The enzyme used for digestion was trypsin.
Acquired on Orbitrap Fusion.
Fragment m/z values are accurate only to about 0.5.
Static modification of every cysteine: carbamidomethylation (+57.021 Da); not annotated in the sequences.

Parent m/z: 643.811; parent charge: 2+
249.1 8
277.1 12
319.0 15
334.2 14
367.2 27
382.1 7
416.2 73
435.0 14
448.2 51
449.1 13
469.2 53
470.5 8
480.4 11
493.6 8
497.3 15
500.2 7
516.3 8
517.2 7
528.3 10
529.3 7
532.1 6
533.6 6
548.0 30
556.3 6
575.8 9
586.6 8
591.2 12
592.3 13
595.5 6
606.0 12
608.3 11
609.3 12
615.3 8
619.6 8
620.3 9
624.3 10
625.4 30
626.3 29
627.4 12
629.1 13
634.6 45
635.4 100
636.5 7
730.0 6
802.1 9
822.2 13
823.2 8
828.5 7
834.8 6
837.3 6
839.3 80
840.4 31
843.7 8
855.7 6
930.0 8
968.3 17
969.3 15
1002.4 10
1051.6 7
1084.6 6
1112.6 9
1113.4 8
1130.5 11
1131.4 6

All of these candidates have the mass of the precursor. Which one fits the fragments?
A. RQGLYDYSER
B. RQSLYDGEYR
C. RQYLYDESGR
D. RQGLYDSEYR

(C)
Number of matched b and y ions: 7 for A, 6 for B, 9 for C and 6 for D.

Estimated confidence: confident, 99%
Matched peaks: 319.0 y3, 448.2 b3 or y4, 528.3 b8^2, 634.6 parent-H2O^2, 839.3 y7, 840.4 y7 13C, 968.3 b7, 1002.4 y8, 1130.5 y9, 1131.4 y9 13C